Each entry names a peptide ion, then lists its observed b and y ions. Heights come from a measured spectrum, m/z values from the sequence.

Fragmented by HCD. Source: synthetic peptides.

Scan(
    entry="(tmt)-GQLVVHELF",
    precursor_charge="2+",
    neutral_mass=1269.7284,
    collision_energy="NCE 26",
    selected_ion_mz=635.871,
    mz_values=[166.086, 432.269, 496.790, 528.334, 545.272, 553.332, 627.403, 644.340, 726.471, 863.530],
    intensity_values=[20, 280, 1000, 30, 90, 530, 160, 30, 300, 50],
    ion=["y1", "b6^2", "b7^2", "b3", "y4", "b8^2", "b4", "y5", "b5", "b6"]
)

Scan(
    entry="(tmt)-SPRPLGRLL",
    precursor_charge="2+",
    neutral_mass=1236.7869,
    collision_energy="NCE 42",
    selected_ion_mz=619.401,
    mz_values=[132.102, 245.186, 317.202, 334.726, 390.750, 401.287, 419.261, 458.309, 461.303, 497.311, 553.853, 570.356, 668.445, 837.514, 921.599],
    intensity_values=[157, 157, 872, 43, 57, 100, 86, 100, 371, 1000, 371, 143, 771, 229, 157],
    ion=["y1", "y2", "b1", "y6^2", "b5^2", "y3", "b6^2", "y4", "y8^2", "b7^2", "b8^2", "b3", "y6", "b6", "y8"]
)

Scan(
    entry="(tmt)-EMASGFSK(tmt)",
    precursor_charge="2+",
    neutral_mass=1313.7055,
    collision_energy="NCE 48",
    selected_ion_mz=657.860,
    mz_values=[359.213, 376.276, 463.308, 490.253, 561.290, 610.376, 648.322, 667.398, 705.344, 754.430, 852.412, 956.507],
    intensity_values=[1000, 210, 190, 480, 230, 60, 150, 90, 160, 110, 40, 30],
    ion=["b1", "y1", "y2", "b2", "b3", "y3", "b4", "y4", "b5", "y5", "b6", "y7"]
)

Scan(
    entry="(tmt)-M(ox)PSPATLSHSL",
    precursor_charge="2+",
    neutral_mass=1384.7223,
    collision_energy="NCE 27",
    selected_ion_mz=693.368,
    mz_values=[110.071, 356.193, 377.206, 443.225, 556.309, 561.290, 584.305, 627.821, 657.357, 825.446, 830.428, 943.512, 1009.531, 1030.544],
    intensity_values=[230, 260, 170, 230, 70, 60, 470, 1000, 80, 50, 100, 220, 100, 420],
    ion=["immonium H", "y3", "b1", "y4", "y5", "b3", "b9^2", "b10^2", "y6", "y8", "b6", "b7", "y10", "b8"]
)

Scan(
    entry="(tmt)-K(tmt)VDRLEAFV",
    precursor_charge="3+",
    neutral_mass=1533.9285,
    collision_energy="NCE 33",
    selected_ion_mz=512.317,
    mz_values=[118.086, 265.155, 294.218, 343.752, 401.265, 600.379, 635.898, 709.432, 734.420, 948.515],
    intensity_values=[574, 617, 277, 128, 1000, 660, 809, 787, 383, 106],
    ion=["y1", "y2", "b1^2", "b2^2", "b3^2", "b6^2", "b7^2", "b8^2", "y6", "y8"]
)

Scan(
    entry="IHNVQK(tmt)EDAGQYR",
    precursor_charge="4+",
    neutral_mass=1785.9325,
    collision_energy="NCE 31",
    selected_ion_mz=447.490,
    mz_values=[175.119, 251.150, 296.664, 317.198, 338.182, 365.193, 422.233, 464.262, 466.241, 475.293, 523.262, 594.299, 597.327, 598.317, 709.326, 838.369],
    intensity_values=[500, 690, 150, 60, 470, 520, 70, 470, 250, 550, 1000, 710, 240, 420, 400, 120],
    ion=["y1", "b2", "b5^2", "b6^3", "y2", "b3", "b9^3", "b4", "y3", "b6^2", "y4", "y5", "b8^2", "y8^2", "y6", "y7"]
)

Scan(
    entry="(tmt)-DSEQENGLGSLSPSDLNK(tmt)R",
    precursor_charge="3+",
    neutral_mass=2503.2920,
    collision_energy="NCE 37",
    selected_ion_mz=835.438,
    mz_values=[175.119, 266.692, 323.714, 345.197, 380.256, 432.229, 437.769, 529.811, 532.377, 561.272, 573.327, 629.869, 646.420, 673.385, 689.330, 701.896, 758.438, 759.504, 786.949, 818.373, 843.970, 874.531, 908.492, 932.416, 972.521, 989.437, 1037.042, 1058.616, 1080.558, 1102.521, 1145.648, 1159.543, 1165.597, 1246.575, 1258.732, 1345.764, 1359.659, 1402.785],
    intensity_values=[190, 70, 20, 300, 1000, 150, 50, 370, 50, 340, 250, 110, 50, 70, 390, 190, 80, 230, 130, 340, 120, 40, 50, 200, 40, 440, 20, 460, 70, 110, 260, 80, 120, 100, 60, 30, 20, 90],
    ion=["y1", "y2^2", "y3^2", "b1", "y4^2", "b2", "y5^2", "y7^2", "y2", "b3", "y8^2", "y9^2", "y3", "y10^2", "b4", "y11^2", "y12^2", "y4", "y13^2", "b5", "y14^2", "y5", "y15^2", "b6", "y16^2", "b7", "y17^2", "y7", "y18^2", "b8", "y8", "b9", "b18^2", "b10", "y9", "y10", "b11", "y11"]
)